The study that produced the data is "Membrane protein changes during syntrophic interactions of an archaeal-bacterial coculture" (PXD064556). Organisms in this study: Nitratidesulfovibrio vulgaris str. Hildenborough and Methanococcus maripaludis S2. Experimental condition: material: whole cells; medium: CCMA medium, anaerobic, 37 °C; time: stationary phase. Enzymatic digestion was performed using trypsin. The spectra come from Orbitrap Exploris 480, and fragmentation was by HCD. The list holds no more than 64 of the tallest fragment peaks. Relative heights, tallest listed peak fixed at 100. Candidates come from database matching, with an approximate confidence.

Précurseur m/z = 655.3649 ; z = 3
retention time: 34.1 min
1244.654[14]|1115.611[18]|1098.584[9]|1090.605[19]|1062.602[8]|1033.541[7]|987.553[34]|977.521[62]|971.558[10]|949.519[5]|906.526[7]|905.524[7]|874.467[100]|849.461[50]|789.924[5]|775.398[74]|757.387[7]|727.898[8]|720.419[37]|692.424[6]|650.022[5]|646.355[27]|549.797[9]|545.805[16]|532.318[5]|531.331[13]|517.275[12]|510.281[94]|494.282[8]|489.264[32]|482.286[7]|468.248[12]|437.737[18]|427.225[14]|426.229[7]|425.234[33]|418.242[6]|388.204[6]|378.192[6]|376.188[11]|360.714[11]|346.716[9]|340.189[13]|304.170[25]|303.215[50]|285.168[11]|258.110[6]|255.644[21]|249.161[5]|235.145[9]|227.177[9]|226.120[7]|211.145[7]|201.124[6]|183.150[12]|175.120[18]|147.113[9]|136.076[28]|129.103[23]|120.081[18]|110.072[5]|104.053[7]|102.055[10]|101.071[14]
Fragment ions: y7 = 874.467, b4 = 510.281, y6 = 775.398, b8 = 977.521, y2 = 303.215, b7 = 849.461, b6 = 720.419, y8 = 987.553, b7²⁺ = 425.234, b8²⁺ = 489.264, y5 = 646.355, b5²⁺ = 304.170, b4²⁺ = 255.644, b9 = 1090.605, y7²⁺ = 437.737, y9 = 1115.611, y1 = 175.120, b9²⁺ = 545.805, y10 = 1244.654, imm. Q = 101.071, y4 = 531.331, internal PLE = 340.189, internal PL-CO = 183.150, internal QPLE = 468.248, b6²⁺ = 360.714, b2 = 285.168, imm. E = 102.055, y9-NH3 = 1098.584, y9-NH3²⁺ = 549.797, y8²⁺ = 494.282, y12²⁺ = 727.898, internal PL = 211.145, a4 = 482.286, internal QP = 226.120, y6-H2O = 757.387, a6 = 692.424, y6²⁺ = 388.204, y3 = 418.242, internal EQ = 258.110
Hits:
1. RQPQPLEQIVEDLDKR (confidence 0.99)
Modified residues: none; Backbone bonds with an ion: 13 of 15; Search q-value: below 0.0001; Protein: Amidohydrolase family protein (DVU_2820, Q727N5); Position in protein: 37-52; Taxon: Nitratidesulfovibrio vulgaris; Neutral mass: 1963.073 Da; Residues whose order the peaks leave open: R1-Q2, P3-Q4